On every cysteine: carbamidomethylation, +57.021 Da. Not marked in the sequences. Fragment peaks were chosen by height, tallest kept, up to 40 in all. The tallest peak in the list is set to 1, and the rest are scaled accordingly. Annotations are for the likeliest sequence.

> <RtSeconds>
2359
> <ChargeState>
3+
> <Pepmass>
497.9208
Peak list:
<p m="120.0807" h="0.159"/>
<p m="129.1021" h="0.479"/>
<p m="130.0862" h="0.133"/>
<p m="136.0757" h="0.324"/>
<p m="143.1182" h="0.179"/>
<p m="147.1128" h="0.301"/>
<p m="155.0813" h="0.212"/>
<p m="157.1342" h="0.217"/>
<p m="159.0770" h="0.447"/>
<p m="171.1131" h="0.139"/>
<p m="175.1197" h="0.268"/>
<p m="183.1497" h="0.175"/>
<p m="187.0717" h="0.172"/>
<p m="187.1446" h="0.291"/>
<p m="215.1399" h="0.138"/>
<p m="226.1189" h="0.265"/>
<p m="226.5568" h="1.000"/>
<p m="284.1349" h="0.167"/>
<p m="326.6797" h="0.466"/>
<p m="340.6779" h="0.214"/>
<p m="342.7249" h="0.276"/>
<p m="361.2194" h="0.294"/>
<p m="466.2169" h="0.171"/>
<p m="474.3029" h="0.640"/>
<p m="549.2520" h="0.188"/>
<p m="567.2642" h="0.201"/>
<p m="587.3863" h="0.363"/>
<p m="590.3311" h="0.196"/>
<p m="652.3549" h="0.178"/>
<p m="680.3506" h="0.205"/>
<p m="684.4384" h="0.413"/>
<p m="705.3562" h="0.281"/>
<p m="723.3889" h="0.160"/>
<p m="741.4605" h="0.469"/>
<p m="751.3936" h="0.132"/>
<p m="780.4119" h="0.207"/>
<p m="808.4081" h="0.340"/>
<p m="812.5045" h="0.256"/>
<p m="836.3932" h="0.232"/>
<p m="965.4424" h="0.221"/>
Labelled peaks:
| m/z | ion |
|---|---|
| 129.1021 | y1-18 |
| 147.1128 | y1 |
| 705.3562 | y6 |
| 226.1189 | b3-18 |
| 836.3932 | y7 |
| 965.4424 | y8 |
| 590.3311 | y5 |
| 130.0862 | y1-17 |
Top candidate: GSVVALEMDATDRK
Confidence: fairly confident, 90%
Modified residues: none | Chemical formula: C61H106N18O23S | Monoisotopic mass: 1490.7399 Da | Cleavages seen: 5 of 13 | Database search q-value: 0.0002 | Stretches of unproven order: G1-L6, A10-R13
Probable co-eluting peptide: HRGDTLAGPLLSVR, charge 3, m/z 497.95; its peaks: y1 175.1197, y3 361.2194, b4 466.2169, y4 474.3029, b5 567.2642, y5 587.3863, b6 680.3506, y7 741.4605, b7 751.3936, b8 808.4081, y8 812.5045

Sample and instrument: The origin of the sample is Fomitopsis pinicola. Protein cleavage by trypsin. Acquisition was done on Orbitrap Exploris 480.